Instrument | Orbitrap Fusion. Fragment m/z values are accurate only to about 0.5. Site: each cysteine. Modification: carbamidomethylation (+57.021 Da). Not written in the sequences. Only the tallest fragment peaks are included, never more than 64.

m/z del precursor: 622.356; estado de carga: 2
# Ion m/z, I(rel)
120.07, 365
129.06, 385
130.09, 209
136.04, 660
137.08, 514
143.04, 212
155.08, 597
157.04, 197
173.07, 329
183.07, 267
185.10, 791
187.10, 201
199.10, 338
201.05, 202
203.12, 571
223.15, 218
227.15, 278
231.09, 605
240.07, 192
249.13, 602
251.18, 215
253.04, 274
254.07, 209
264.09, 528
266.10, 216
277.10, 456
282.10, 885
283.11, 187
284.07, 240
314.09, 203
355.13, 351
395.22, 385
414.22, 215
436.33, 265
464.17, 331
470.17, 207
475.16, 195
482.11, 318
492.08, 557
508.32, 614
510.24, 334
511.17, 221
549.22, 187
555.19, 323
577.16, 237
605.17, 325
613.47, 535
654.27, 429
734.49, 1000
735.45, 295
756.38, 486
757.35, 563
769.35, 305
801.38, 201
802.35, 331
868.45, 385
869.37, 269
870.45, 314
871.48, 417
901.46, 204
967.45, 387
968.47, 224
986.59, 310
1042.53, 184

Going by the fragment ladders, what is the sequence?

Precursor m/z 622.356, charge 2+, neutral mass 1242.697 Da.

y ladder (C-terminus first), start = water + proton (19.018):
y 185.10: +166.08 = residues left unassigned
y 282.10: +97.00 = P
y 395.22: +113.12 = L/I
y 508.32: +113.10 = L/I
y 734.49: +226.17 = tentatively E + P, or L/I + L/I, order unknown
y 871.48: +136.99 = H
y 986.59: +115.11 = D
Intact peptide (MH+) less the final y ion: 257.11 = tentatively A + W, or C(+57.02) + P, or E + K/Q, or R + T, order unknown

Combined: [257.11]DH[226.17]LLP[166.08]. These steps give only the mass of each gap. L = Leu or Ile.

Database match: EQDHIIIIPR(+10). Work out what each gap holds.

Gap 257.11 -> EQ (257.101)
Gap 226.17 -> II (226.168)
Gap 166.08 -> R(+10) (166.109)
The whole peptide comes to 1242.696 Da, against 1242.697 measured.

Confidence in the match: almost certain
Peak assignments: 185.10 y1; 240.07 b2-H2O; 264.09 y2-H2O; 282.10 y2; 355.13 b3-H2O; 395.22 y3; 436.33 y7++; 508.32 y4; 510.24 b4; 613.47 precursor-H2O++; 734.49 y6; 735.45 y6 13C; 871.48 y7; 986.59 y8; 1042.53 b9-NH3